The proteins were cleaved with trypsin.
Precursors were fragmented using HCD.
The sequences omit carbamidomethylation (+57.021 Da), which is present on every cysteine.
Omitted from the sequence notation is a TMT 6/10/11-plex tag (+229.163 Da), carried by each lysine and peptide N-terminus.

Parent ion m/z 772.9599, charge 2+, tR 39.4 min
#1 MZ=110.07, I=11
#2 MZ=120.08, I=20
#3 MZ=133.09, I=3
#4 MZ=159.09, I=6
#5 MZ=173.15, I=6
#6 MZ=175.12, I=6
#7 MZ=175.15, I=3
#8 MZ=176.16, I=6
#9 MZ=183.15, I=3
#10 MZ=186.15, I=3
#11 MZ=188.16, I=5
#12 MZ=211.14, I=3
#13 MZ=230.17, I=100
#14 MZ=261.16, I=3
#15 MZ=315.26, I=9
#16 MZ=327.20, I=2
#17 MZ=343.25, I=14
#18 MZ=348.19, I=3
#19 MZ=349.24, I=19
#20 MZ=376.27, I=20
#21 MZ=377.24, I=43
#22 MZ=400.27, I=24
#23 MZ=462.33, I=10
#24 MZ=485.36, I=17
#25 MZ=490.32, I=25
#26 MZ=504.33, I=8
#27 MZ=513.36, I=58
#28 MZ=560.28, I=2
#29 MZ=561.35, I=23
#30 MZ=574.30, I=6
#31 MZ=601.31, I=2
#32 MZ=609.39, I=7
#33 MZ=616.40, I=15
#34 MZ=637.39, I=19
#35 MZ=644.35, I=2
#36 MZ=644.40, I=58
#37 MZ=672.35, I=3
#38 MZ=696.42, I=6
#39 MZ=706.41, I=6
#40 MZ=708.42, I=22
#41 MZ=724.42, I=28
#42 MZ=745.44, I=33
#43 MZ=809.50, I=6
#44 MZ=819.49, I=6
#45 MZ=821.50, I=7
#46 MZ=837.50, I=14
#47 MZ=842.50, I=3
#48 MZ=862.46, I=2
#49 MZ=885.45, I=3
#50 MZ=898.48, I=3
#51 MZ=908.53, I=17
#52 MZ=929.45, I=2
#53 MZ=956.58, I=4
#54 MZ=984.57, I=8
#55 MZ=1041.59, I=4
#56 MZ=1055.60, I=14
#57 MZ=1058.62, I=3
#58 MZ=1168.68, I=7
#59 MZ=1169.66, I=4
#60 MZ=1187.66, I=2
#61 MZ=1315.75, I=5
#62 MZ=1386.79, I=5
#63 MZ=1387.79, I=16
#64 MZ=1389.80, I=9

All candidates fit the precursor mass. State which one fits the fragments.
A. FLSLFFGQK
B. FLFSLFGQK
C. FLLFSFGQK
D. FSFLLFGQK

Best fit: B

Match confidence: 0.99
Labelled peaks:
m/z 120.08: immonium F
m/z 230.17: tag ion
m/z 261.16: internal LF
m/z 348.19: internal LFS
m/z 349.24: a1
m/z 376.27: y1
m/z 377.24: b1
m/z 462.33: a2
m/z 490.32: b2
m/z 504.33: y2
m/z 561.35: y3
m/z 609.39: a3
m/z 637.39: b3
m/z 696.42: a4
m/z 706.41: b4-18
m/z 708.42: y4
m/z 724.42: b4
m/z 809.50: a5
m/z 819.49: b5-18
m/z 821.50: y5
m/z 837.50: b5
m/z 908.53: y6
m/z 956.58: a6
m/z 984.57: b6
m/z 1041.59: b7
m/z 1055.60: y7
m/z 1168.68: y8
m/z 1169.66: b8